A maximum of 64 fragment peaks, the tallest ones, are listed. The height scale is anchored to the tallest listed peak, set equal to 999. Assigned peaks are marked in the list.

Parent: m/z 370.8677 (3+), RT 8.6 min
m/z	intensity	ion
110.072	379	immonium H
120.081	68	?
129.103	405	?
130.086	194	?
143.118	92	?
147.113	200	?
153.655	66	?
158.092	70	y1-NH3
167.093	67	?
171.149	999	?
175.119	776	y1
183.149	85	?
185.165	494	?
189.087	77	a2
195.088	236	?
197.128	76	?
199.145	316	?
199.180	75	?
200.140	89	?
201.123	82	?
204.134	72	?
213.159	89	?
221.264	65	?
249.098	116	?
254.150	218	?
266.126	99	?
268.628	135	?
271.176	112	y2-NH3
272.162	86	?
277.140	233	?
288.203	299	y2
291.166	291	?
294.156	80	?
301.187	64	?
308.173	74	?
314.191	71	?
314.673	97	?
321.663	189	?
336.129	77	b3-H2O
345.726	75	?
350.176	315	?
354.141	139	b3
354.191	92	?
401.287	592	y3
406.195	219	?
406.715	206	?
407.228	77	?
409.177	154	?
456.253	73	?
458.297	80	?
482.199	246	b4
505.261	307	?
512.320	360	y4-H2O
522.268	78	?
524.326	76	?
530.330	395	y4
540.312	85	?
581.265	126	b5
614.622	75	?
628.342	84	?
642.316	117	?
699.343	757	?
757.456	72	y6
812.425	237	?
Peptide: SEHQVELIR
How sure: confident, 99%
Molecular formula: C47H79N15O16
Intensity explained: 30%
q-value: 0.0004
Species: Saccharomyces cerevisiae
Observed mass: 1109.581 Da

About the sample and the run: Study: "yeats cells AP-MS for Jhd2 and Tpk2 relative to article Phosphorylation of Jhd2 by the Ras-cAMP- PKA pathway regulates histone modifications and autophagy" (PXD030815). Organism(s): Saccharomyces cerevisiae. Yeast grown in YPD to OD600 1.0; bead-beater lysis; anti-FLAG or IgG bead pull-down of tagged bait; on-bead reduction, alkylation, trypsin digestion; C18 desalting; nanoLC (PepMap C18, 70 min gradient) on Q Exactive HF, DDA; Proteome Discoverer search with phosphosites. Recorded for this sample: material: affinity-purified protein complexes from cell lysate; medium: YPD rich medium; time: grown to OD600 1.0; extract: anti-FLAG or IgG bead affinity purification, on-bead trypsin digest. The protease used was trypsin. Fragmentation by HCD; spectra measured on Q Exactive HF.